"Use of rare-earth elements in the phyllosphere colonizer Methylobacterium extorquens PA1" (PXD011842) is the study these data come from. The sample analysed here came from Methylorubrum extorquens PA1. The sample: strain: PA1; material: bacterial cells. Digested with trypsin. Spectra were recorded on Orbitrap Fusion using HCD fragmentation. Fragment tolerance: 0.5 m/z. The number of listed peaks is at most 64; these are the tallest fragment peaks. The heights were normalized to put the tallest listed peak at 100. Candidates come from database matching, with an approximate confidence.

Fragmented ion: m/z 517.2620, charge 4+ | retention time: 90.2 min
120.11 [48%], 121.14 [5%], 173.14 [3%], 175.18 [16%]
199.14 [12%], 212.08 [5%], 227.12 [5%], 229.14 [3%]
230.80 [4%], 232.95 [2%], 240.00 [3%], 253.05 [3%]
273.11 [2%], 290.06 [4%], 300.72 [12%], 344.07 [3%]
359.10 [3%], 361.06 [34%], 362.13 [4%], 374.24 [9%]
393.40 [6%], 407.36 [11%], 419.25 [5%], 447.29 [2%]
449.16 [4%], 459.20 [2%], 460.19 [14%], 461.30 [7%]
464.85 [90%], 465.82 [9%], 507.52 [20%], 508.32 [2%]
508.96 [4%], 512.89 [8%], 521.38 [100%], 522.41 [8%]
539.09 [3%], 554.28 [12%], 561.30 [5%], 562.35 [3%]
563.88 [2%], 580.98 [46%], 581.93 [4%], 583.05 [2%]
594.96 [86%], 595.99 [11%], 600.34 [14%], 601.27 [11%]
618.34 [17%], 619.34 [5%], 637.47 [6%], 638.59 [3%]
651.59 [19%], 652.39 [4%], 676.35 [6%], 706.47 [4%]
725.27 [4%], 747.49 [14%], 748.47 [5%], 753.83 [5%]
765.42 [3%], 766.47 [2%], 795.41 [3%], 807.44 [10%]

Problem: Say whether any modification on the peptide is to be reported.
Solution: No modification to report.

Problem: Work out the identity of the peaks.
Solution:
ion	m/z
Imm-F	120.11
y1	175.18
y2	290.06
y3	361.06
y3 M+1	362.13
b6++	407.36
b3	419.25
y4	460.19
b7++	464.85
b8++	521.38
y5	561.30
b9++	594.96
y6-H2O	600.34
y6	618.34
y6 M+1	619.34
b10++	651.59
b5	676.35
y7-H2O	747.49
y7-H2O M+1	748.47
y7	765.42

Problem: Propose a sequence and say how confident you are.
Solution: RFDAWHDLFIFGTVADR - confident

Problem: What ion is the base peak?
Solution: m/z 521.38 is identified as b8++, representing the first 8 residues (RFDAWHDL), charge 2+.

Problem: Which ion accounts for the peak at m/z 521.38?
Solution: At m/z 521.38 the ion is b8++, which denotes the first 8 residues (RFDAWHDL), charge 2+.

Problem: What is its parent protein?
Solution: Beta-ketoacyl-ACP synthase (KEC54_26085, A0AAX3WGY1), residues 145 to 161 (not unique: other genes encoding it, 1).